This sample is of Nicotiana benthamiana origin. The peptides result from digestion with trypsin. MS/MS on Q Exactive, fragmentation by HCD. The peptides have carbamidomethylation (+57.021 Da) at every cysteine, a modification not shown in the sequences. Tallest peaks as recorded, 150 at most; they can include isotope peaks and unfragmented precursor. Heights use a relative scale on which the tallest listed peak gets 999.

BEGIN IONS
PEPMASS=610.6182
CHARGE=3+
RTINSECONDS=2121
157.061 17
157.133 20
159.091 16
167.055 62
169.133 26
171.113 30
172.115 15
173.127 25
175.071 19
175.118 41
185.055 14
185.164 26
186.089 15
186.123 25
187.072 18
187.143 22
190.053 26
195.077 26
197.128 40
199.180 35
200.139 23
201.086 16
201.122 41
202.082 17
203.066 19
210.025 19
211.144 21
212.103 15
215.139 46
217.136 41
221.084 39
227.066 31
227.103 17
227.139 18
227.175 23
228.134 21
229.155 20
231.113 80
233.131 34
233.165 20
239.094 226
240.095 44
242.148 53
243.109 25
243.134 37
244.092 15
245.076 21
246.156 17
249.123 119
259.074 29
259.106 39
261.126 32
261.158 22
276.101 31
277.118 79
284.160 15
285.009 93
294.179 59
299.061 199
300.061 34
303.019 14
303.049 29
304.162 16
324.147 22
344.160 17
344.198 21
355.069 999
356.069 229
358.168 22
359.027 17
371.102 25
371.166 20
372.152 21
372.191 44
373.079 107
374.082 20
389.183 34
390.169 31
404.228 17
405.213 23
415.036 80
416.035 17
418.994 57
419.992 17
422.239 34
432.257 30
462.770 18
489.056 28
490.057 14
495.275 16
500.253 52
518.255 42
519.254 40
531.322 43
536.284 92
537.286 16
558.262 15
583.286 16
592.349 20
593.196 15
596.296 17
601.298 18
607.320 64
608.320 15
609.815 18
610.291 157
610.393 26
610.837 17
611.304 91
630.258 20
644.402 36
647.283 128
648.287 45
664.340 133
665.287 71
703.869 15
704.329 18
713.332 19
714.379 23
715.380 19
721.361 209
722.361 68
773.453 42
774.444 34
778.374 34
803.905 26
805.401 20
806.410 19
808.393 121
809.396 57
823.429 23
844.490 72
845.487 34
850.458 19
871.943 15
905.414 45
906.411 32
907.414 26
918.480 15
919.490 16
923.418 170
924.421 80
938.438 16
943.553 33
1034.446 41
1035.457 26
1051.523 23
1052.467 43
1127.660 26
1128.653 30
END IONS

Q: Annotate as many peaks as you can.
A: 294.179 -> y2; 422.239 -> y3; 536.284 -> y4; 607.320 -> y5; 304.162 -> y5(2+); 664.340 -> y6; 721.361 -> y7; 808.393 -> y8; 923.418 -> y9; 1052.467 -> y10; 583.286 -> y11(2+); 277.118 -> b2; 518.255 -> b4; 665.287 -> b5; 778.374 -> b6; 404.228 -> y3-H2O; 405.213 -> y3-NH3; 704.329 -> y7-NH3; 905.414 -> y9-H2O; 1034.446 -> y10-H2O; 259.106 -> b2-H2O; 372.191 -> b3-H2O; 500.253 -> b4-H2O; 601.298 -> b5-CH4SO; 647.283 -> b5-H2O; 714.379 -> b6-CH4SO; 249.123 -> a2; 186.089 -> int. GGA; 202.082 -> int. SGG; 243.109 -> int. GAN; 371.166 -> int. GANQ; 389.183 -> int. LQM(ox); 390.169 -> int. M(ox)LE; 537.286 -> y4 isotope; 608.320 -> y5 isotope; 648.287 -> b5-H2O isotope; 715.380 -> b6-CH4SO isotope; 722.361 -> y7 isotope; 809.396 -> y8 isotope; 906.411 -> y9-H2O isotope; 907.414 -> y9-H2O 2nd isotope; 924.421 -> y9 isotope; 1035.457 -> y10-H2O isotope

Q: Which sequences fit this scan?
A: EFLQM(ox)LEDSGGANQFK, confident

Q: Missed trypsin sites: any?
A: The peptide contains none.